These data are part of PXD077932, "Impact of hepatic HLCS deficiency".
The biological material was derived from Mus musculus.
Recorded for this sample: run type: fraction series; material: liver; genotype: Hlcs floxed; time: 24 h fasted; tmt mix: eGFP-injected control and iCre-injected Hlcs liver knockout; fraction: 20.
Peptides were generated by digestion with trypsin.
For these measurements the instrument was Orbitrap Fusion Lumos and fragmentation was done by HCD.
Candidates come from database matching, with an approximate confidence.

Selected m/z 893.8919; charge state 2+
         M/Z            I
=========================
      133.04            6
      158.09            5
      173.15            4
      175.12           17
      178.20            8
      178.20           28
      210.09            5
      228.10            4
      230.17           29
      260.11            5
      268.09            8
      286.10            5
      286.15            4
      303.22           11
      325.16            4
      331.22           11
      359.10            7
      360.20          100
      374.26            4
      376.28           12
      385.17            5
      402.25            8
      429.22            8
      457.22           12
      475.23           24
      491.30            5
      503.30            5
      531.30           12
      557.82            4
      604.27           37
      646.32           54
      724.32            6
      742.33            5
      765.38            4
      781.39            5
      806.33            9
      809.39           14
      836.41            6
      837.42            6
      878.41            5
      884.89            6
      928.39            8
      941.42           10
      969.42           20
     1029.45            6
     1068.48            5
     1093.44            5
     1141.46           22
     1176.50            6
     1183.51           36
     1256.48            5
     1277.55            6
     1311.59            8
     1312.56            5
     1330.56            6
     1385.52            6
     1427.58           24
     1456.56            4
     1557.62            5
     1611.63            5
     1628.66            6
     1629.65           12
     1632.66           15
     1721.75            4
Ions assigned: {"y_1": 175.12, "y_3": 360.20, "y_4": 475.23, "y_5": 604.27, "y_9": 1141.46, "y_10": 1256.48, "y_11": 1385.52, "y_12": 1456.56, "b_1": 331.22, "b_2": 402.25, "b_3": 531.30, "b_4": 646.32, "b_5": 809.39, "b_6": 969.42, "b_7": 1068.48, "b_8": 1183.51, "b_9": 1312.56, "b_10": 1427.58, "y_1-17": 158.09, "y_2-17": 286.15, "y_4-18": 457.22, "a_1": 303.22, "a_2": 374.26, "a_3": 503.30, "a_5": 781.39, "a_6": 941.42, "parent-18^2": 884.89, "internal C(cam)V": 260.11, "imm(C(cam))": 133.04, "cleaved tag": 230.17}
Candidate sequences: {"(tmt)-TAEDYC(cam)VDEN(deam)GQR": "very high, 99%"}
PTMs: a TMT 6/10/11-plex tag on the N-terminus, carbamidomethylation on C6 and deamidation on N10; Chemical formula: C69[13C]4H112N19[15N]O30S; Explained intensity: 68%; Backbone bonds with an ion: 11 of 12; Protein: Long-chain-fatty-acid--CoA ligase 4 (Acsl4, Q9QUJ7); Location: 537-549